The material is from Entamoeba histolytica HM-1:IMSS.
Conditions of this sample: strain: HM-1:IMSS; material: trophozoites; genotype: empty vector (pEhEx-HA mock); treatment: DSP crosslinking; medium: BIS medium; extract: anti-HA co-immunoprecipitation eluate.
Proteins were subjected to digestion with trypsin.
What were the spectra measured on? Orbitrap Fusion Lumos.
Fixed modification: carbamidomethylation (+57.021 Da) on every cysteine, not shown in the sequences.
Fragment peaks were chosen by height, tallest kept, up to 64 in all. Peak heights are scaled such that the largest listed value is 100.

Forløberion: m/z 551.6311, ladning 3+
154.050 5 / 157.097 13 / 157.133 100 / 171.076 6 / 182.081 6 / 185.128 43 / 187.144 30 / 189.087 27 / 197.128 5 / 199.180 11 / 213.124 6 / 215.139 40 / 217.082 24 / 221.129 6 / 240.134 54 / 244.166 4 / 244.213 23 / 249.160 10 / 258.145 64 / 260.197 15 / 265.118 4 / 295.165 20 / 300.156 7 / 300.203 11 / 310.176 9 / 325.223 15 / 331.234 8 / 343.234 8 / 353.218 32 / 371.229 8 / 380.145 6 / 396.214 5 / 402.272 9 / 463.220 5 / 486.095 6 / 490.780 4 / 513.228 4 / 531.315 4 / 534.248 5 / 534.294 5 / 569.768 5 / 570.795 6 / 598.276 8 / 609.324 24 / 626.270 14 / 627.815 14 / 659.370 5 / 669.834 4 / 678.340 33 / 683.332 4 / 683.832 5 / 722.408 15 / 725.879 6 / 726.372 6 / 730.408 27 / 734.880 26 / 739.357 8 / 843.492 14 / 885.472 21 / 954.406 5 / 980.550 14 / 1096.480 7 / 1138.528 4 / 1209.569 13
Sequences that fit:
  ALLTNCHIAQEAAIK [0.99]
PTMs: only the fixed ones; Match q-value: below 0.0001; Protein's organism: Entamoeba histolytica; Measured neutral mass: 1651.871 Da
Ion assignments: a2 (157.133), b2 (185.128), y2 (260.197), y3 (331.234), y4 (402.272), y9^2 (490.780), y5 (531.315), y10^2 (570.795), y11^2 (627.815), y6 (659.370), y12^2 (678.340), y13-18^2 (725.879), y13-17^2 (726.372), y7 (730.408), y13^2 (734.880), y8 (843.492), y9 (980.550)
Apparently also in the isolation window: SEYIGEIYK, charge 2, m/z 551.28; its peaks: b2 (217.082), y2 (310.176), b3 (380.145), y5 (609.324), y6 (722.408), y7 (885.472)